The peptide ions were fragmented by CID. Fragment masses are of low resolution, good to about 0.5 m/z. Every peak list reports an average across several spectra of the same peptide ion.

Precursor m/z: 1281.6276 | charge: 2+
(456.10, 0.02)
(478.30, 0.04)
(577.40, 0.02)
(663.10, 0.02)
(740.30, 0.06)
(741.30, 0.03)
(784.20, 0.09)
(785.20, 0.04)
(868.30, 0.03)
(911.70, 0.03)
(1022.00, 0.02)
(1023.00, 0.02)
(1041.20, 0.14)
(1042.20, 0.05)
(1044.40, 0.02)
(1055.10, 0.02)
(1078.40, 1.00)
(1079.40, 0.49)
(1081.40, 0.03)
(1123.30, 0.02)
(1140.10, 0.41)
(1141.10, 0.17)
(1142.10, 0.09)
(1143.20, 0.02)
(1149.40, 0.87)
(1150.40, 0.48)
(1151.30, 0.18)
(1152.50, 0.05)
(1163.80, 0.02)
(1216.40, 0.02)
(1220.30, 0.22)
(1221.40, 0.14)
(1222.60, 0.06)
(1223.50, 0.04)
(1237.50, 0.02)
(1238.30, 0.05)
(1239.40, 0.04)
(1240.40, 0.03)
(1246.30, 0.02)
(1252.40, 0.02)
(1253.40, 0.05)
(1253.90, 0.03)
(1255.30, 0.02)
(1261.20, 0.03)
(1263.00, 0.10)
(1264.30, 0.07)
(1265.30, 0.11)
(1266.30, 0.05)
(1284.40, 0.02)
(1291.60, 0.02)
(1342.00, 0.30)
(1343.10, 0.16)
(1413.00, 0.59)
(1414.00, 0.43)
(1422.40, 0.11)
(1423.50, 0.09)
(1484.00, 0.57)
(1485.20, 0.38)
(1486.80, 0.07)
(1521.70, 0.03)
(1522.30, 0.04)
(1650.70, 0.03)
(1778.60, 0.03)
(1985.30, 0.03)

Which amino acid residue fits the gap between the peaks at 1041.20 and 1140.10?
With a residue mass of 99.07, valine (V) matches the gap of 98.90.

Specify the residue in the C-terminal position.
R, that is, arginine.

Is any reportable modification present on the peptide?
Yes. The peptide carries the following: cyclised carbamidomethylation on C1.

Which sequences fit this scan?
{"C[+39.9949]VNVEQAQEVMAAAPLQYVGVFR": "near certain, 99%"}

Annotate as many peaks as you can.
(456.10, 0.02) [b4]
(478.30, 0.04) [y4]
(577.40, 0.02) [unassigned]
(663.10, 0.02) [unassigned]
(740.30, 0.06) [y6]
(741.30, 0.03) [y6 iso1]
(784.20, 0.09) [b7]
(785.20, 0.04) [b7 iso1]
(868.30, 0.03) [y7]
(911.70, 0.03) [unassigned]
(1022.00, 0.02) [unassigned]
(1023.00, 0.02) [unassigned]
(1041.20, 0.14) [b9]
(1042.20, 0.05) [b9 iso1]
(1044.40, 0.02) [unassigned]
(1055.10, 0.02) [unassigned]
(1078.40, 1.00) [y9]
(1079.40, 0.49) [y9 iso1]
(1081.40, 0.03) [unassigned]
(1123.30, 0.02) [b10-NH3]
(1140.10, 0.41) [b10]
(1141.10, 0.17) [b10 iso1]
(1142.10, 0.09) [unassigned]
(1143.20, 0.02) [unassigned]
(1149.40, 0.87) [y10]
(1150.40, 0.48) [y10 iso1]
(1151.30, 0.18) [unassigned]
(1152.50, 0.05) [unassigned]
(1163.80, 0.02) [unassigned]
(1216.40, 0.02) [unassigned]
(1220.30, 0.22) [y11]
(1221.40, 0.14) [y11 iso1]
(1222.60, 0.06) [unassigned]
(1223.50, 0.04) [unassigned]
(1237.50, 0.02) [unassigned]
(1238.30, 0.05) [unassigned]
(1239.40, 0.04) [unassigned]
(1240.40, 0.03) [unassigned]
(1246.30, 0.02) [unassigned]
(1252.40, 0.02) [unassigned]
(1253.40, 0.05) [b11-H2O]
(1253.90, 0.03) [unassigned]
(1255.30, 0.02) [unassigned]
(1261.20, 0.03) [unassigned]
(1263.00, 0.10) [unassigned]
(1264.30, 0.07) [unassigned]
(1265.30, 0.11) [unassigned]
(1266.30, 0.05) [unassigned]
(1284.40, 0.02) [unassigned]
(1291.60, 0.02) [unassigned]
(1342.00, 0.30) [unassigned]
(1343.10, 0.16) [unassigned]
(1413.00, 0.59) [unassigned]
(1414.00, 0.43) [unassigned]
(1422.40, 0.11) [y13]
(1423.50, 0.09) [y13 iso1]
(1484.00, 0.57) [unassigned]
(1485.20, 0.38) [unassigned]
(1486.80, 0.07) [unassigned]
(1521.70, 0.03) [y14]
(1522.30, 0.04) [unassigned]
(1650.70, 0.03) [y15]
(1778.60, 0.03) [y16]
(1985.30, 0.03) [unassigned]

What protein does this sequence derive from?
Tryptophan biosynthesis protein TrpCF (trpC, P00909), residues 291 to 313.